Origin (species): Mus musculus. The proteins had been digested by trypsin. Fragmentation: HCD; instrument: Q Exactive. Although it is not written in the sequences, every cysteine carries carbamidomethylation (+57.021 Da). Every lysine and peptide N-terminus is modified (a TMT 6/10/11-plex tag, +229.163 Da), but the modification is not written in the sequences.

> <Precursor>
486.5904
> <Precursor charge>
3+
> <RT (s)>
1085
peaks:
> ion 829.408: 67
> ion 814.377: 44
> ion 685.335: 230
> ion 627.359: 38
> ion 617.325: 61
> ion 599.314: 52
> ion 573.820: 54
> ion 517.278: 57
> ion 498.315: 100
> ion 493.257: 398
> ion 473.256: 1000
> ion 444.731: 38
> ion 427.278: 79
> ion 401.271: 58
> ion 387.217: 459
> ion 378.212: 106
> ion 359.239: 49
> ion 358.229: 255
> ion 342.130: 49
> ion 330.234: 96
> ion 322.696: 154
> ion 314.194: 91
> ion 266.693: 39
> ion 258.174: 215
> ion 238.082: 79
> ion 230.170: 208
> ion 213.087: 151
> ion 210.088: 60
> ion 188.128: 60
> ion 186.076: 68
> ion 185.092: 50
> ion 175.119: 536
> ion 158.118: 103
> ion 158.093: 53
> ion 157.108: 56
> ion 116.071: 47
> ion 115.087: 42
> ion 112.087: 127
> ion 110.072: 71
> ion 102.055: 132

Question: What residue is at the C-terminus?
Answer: R, that is, arginine.

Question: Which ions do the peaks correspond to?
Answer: 102.055 [immonium E], 112.087 [immonium R-17], 157.108 [y1-18], 158.093 [y1-17], 175.119 [y1], 185.092 [int DP-28], 213.087 [int DP], 230.170 [whole tag], 258.174 [y4^2], 314.194 [y2-17], 322.696 [y5^2], 330.234 [a1], 342.130 [int PDE], 358.229 [b1], 378.212 [y6-18^2], 387.217 [y6^2], 427.278 [y3-17], 444.731 [y7^2], 473.256 [b2], 493.257 [y8^2], 498.315 [y4-17], 627.359 [y5-17], 685.335 [b4], 814.377 [b5]

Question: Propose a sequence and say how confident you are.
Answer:
* QDPDEEALRR [99%]